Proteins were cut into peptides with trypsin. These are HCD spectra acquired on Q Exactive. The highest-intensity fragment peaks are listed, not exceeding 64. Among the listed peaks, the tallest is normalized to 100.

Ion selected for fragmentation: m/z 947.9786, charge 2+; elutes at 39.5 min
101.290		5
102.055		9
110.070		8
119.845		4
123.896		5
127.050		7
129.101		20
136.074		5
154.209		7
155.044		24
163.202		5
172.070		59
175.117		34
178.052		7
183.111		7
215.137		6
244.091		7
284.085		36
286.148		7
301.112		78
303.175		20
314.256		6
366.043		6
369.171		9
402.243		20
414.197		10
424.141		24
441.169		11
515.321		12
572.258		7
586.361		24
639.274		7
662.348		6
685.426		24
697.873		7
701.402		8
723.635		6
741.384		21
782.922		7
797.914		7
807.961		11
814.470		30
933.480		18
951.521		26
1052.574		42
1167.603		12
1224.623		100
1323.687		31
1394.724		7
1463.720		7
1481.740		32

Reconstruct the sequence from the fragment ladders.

Precursor neutral mass is 1893.943 Da (m/z 947.9786, charge state 2+).

Beginning at water plus a proton (19.018), read the y ions from the C-terminus:
y1 175.117: +156.099 = R
y2 303.175: +128.058 = Q
y3 402.243: +99.068 = V
y4 515.321: +113.078 = L/I
y5 586.361: +71.040 = A
y6 685.426: +99.065 = V
y7 814.470: +129.044 = E
y8 951.521: +137.051 = H
y9 1052.574: +101.053 = T
y10 1167.603: +115.029 = D
y11 1224.623: +57.020 = G
y12 1323.687: +99.064 = V
y13 1394.724: +71.037 = A
y14 1481.740: +87.016 = S
From the last y ion to the whole peptide (MH+): 413.21 = a gap, left open

Start at 1.007 (a proton) and follow the b series from the N-terminus:
b2 172.070: +171.063 = a gap that may be G + N (this step gives no order)
b3 301.112: +129.042 = E
b4 414.197: +113.085 = L/I
b6 572.258: +158.061 = a gap that may be A + S, or G + T (this step gives no order)

Putting the steps together: <gap 171.063>ELSAVGDTHEVALVQR. This is not a full sequence. Leu and Ile weigh the same, so both are written L.

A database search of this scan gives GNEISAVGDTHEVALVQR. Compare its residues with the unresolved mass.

The gap of 171.063 is GN, calculated 171.064.
Total: 1893.954 Da calculated, 1893.943 Da from the precursor.

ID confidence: almost certain, 99%
Explained peaks:
y1+ +R	175.117
y2+ +Q	303.175
y3+ +V	402.243
y4+ +L	515.321
y5+ +A	586.361
y6+ +V	685.426
y7+ +E	814.470
y8+ +H	951.521
y9+ +T	1052.574
y10+ +D	1167.603
y11+ +G	1224.623
y12+ +V	1323.687
y12++	662.348
y13+ +A	1394.724
y13++	697.873
y14+ +S	1481.740
y14++	741.384
y15++ +I	797.914
b2+ +GN	172.070
b3+ +E	301.112
b4+ +I	414.197
b6+ +SA	572.258
y2-NH3+	286.148
b2-NH3+	155.044
b3-NH3+	284.085
internal NE	244.091
imm(E)	102.055
imm(H)	110.070